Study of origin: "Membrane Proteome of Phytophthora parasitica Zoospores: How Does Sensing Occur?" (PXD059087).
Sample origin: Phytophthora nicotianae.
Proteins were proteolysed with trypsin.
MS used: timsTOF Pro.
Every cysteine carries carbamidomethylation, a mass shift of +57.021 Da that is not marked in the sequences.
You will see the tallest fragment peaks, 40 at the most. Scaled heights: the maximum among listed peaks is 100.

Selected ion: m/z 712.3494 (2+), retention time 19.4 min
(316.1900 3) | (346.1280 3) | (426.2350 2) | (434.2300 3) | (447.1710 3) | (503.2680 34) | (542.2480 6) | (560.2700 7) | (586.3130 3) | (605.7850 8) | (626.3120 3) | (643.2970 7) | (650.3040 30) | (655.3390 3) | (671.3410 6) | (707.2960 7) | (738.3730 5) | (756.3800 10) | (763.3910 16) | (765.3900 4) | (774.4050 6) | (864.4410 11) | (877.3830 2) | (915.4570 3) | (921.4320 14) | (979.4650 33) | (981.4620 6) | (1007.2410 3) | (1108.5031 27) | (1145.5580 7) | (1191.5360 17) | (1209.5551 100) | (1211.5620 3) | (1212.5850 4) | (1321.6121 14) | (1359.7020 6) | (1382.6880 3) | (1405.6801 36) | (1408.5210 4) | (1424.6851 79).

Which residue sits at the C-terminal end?
K = lysine.

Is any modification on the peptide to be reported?
Yes: oxidation on M8.

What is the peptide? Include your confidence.
TITEDTIM[Oxidation]PCVK
Posterior probability: 0.99
Alternative assignments: n/a

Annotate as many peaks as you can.
b3 = 316.1900, internal TED = 346.1280, y4 = 503.2680, b5-H2O = 542.2480, b6-H2O = 643.2970, y5 = 650.3040, b7-H2O = 756.3800, y6 = 763.3910, b7 = 774.4050, y7 = 864.4410, b8 = 921.4320, y8 = 979.4650, y9 = 1108.5031, y10-CH4SO = 1145.5580, y10-H2O = 1191.5360, y10 = 1209.5551

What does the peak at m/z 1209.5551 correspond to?
m/z 1209.5551, ion y10, the last 10 residues (TEDTIMPCVK), charge 1+.

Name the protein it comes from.
Uncharacterized protein (AM587_10011906, A0A0W8E0H7), residues 117 to 128; it is shared, with other genes numbering 4.

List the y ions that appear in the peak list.
y4, y5, y6, y7, y8, y9 and y10.

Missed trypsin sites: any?
Count: 0.